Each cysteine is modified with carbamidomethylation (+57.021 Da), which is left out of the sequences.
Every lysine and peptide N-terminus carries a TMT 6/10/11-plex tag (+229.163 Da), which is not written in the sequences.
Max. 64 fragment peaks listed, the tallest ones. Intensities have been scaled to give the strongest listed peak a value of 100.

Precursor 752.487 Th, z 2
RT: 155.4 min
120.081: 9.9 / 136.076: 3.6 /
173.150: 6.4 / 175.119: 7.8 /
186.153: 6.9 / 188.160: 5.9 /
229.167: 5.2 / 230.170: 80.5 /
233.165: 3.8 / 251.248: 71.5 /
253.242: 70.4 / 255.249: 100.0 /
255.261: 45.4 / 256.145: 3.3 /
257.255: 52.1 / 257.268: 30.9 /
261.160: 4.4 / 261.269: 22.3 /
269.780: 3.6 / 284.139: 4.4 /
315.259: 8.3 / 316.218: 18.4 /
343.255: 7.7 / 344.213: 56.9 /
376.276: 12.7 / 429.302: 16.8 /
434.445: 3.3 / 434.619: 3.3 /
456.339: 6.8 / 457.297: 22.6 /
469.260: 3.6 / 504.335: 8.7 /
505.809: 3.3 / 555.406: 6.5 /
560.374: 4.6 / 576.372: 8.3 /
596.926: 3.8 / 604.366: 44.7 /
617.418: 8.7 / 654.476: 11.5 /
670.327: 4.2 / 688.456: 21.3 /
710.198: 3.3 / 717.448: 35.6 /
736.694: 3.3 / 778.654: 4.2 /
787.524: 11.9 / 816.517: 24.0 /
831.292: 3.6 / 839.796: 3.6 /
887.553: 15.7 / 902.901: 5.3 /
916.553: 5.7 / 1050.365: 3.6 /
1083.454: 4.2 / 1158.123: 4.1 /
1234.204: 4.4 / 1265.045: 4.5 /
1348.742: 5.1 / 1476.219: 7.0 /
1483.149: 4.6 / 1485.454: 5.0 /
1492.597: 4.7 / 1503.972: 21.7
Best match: NIFLVALQK - 99%
Mods: only the fixed ones
Formula: C66[13C]8H124N14[15N]2O16
Monoisotopic mass: 1502.9590 Da
Matched intensity: 41%
Bonds covered: 8 of 8
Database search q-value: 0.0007
Protein match: Signal peptidase complex subunit 2 (A0A3Q2DFQ4)
Position in protein: 113-121
Taxon: Cyprinodon variegatus
Stretches of unproven order: none
Peaks accounted for: 120.081 = imm(F); 230.170 = cleaved tag; 316.218 = a1; 344.213 = b1; 376.276 = y1; 429.302 = a2; 457.297 = b2; 504.335 = y2; 576.372 = a3; 604.366 = b3; 617.418 = y3; 688.456 = y4; 717.448 = b4; 787.524 = y5; 816.517 = b5; 887.553 = b6; 1503.972 = precursor

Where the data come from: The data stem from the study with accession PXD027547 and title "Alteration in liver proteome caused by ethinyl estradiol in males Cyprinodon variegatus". Source organism: Cyprinodon variegatus. Sample conditions: run type: fraction series; material: liver; sex: male; TMT mix: 5 ethinyl estradiol 100 ng/L pools and 5 solvent control (DMSO) pools; time: 7 days exposure. The digest was prepared with trypsin. Source instrument: LTQ Orbitrap Elite.